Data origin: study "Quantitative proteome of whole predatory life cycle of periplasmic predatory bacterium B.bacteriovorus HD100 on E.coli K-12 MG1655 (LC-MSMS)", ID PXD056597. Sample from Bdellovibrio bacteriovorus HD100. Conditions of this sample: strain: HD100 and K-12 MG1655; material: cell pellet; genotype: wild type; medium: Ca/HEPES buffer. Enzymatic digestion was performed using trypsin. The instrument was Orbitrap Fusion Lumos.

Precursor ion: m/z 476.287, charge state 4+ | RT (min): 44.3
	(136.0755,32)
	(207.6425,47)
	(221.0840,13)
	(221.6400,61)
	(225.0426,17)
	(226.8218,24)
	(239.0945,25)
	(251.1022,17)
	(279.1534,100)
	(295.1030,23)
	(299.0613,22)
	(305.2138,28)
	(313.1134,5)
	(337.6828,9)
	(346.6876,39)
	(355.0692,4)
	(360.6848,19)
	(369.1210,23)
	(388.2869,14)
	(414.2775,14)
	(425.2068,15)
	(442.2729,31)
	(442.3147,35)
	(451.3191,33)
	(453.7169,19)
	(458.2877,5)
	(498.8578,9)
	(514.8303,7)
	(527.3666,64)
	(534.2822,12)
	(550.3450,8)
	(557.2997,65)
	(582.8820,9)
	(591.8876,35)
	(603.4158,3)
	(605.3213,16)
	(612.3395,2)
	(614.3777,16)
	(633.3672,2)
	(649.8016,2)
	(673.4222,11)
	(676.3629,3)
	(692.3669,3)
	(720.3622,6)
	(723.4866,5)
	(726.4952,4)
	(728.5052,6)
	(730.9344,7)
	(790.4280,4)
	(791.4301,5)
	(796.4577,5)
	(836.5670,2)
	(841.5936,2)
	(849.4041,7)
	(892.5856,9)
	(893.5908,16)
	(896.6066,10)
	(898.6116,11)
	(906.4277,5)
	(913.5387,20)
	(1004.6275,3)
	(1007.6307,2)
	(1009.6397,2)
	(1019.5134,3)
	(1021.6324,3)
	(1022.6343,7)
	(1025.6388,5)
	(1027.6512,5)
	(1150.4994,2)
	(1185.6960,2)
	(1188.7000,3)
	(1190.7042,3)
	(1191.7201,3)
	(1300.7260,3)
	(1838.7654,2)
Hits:
- [+304.2071]-HDYEGLK[+304.2071]K[+304.2071]: 99%
Elemental formula: C68[13C]21H143N15[15N]6O23
Theoretical neutral mass: 1901.1192 Da
Bond coverage: 7 of 7
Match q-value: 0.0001
Protein: HTH cro/C1-type domain-containing protein (Bd1749, Q6MM90)
Position in protein: 251-258
Protein's organism: Bdellovibrio bacteriovorus
Observed mass: 1901.119 Da
Stretches of unproven order: none
Annotation: 136.0755 Imm-Y; 221.6400 b1++; 279.1534 b2++; 305.2138 cleaved tag; 360.6848 b3++; 414.2775 a1+; 425.2068 b4++; 442.2729 b1+; 442.3147 y2++; 451.3191 y1+; 453.7169 b5++; 498.8578 y3++; 527.3666 y4++; 557.2997 b2+; 582.8820 y5-H2O++; 591.8876 y5++; 603.4158 GLK[+304.2071] internal; 673.4222 y6++; 692.3669 a3+; 720.3622 b3+; 730.9344 y7++; 849.4041 b4+; 906.4277 b5+; 1019.5134 b6+